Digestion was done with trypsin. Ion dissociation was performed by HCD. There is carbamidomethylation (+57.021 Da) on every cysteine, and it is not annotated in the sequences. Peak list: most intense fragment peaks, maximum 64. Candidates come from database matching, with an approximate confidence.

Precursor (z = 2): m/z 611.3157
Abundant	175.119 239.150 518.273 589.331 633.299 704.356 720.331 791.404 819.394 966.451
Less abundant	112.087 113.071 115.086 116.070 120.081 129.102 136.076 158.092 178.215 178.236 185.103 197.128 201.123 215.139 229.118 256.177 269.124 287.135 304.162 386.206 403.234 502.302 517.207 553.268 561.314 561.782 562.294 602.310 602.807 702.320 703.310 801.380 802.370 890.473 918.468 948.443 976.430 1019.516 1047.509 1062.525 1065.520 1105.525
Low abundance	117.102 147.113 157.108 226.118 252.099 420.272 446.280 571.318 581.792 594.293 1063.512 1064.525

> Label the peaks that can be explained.
- 175.119: y1 +R
- 304.162: y2 +E
- 403.234: y3 +V
- 502.302: y4 +V
- 589.331: y5 +S
- 704.356: y6 +D
- 966.451: y8 +FD
- 561.782: y9(2+) +R
- 256.177: b2 +VR
- 518.273: b4 +FD
- 633.299: b5 +D
- 720.331: b6 +S
- 819.394: b7 +V
- 918.468: b8 +V
- 1047.509: b9 +E
- 157.108: y1-18
- 158.092: y1-17
- 287.135: y2-17
- 386.206: y3-17
- 571.318: y5-18
- 948.443: y8-18
- 1105.525: y9-17
- 553.268: y9-17(2+)
- 239.150: b2-17
- 702.320: b6-18
- 703.310: b6-17
- 801.380: b7-18
- 802.370: b7-17
- 791.404: a7
- 890.473: a8
- 1019.516: a9
- 602.310: prec-18(2+)
- 602.807: prec-17(2+)
- 201.123: int VE-28
- 229.118: int VE
- 112.087: imm(R-17)
- 120.081: imm(F)

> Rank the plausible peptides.
#1 VRFDDSVVER: 0.99

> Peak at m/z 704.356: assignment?
The signal at m/z 704.356 corresponds to y6, namely the last 6 residues (DSVVER), charge 1+.

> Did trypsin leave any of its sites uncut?
The enzyme failed to cut after R2, giving a count of 1.

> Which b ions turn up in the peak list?
b2, b4, b5, b6, b7, b8 and b9.